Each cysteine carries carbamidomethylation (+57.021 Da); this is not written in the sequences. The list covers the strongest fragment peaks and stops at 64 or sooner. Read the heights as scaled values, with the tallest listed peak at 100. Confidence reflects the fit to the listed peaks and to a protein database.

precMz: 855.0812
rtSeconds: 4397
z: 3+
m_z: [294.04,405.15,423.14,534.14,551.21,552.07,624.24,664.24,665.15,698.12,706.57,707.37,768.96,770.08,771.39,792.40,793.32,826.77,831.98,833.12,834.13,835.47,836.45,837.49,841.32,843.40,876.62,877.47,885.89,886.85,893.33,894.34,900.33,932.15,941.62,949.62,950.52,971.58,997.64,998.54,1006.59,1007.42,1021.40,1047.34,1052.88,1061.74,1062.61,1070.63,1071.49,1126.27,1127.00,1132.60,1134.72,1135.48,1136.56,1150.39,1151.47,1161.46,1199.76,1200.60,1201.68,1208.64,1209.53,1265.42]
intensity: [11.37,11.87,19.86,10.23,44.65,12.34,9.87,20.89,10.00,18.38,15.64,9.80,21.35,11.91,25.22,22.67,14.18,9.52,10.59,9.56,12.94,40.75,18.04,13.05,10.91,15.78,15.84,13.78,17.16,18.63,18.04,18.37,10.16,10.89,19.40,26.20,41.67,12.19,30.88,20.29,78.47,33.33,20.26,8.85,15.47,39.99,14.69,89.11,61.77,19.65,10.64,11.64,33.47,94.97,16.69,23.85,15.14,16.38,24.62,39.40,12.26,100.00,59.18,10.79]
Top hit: RIEGGSSNVFSMFEQTQIQEFK as its M+1 isotope
Match confidence: probable, 90%
Monoisotopic mass: 2561.2220 Da
Share of listed intensity explained: 50%
Cleavages seen: 12 of 21
Neutral mass: 2562.222 Da (M+1 peak)
Residues whose order the peaks leave open: R1-V9, S11-M12
Assigned peaks:
mz,ion
294.04,y2
423.14,y3
551.21,y4
664.24,y5
792.40,y6
893.33,y7
1021.40,y8
1150.39,y9
831.98,y13++
900.33,b9
1047.34,b10
1265.42,b12
771.39,b14++
835.47,b15++
885.89,b16++
1006.59,b18++
1070.63,b19++
1135.48,b20++
1208.64,b21++
405.15,y3-H2O
534.14,y4-NH3
624.24,b12-H2O++
997.64,b18-H2O++
552.07,y4 iso1
665.15,y5 iso1
793.32,y6 iso1
1151.47,y9 iso1

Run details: Protease: trypsin. Acquired with CID fragmentation. Fragment masses are of low resolution, good to about 0.5 m/z.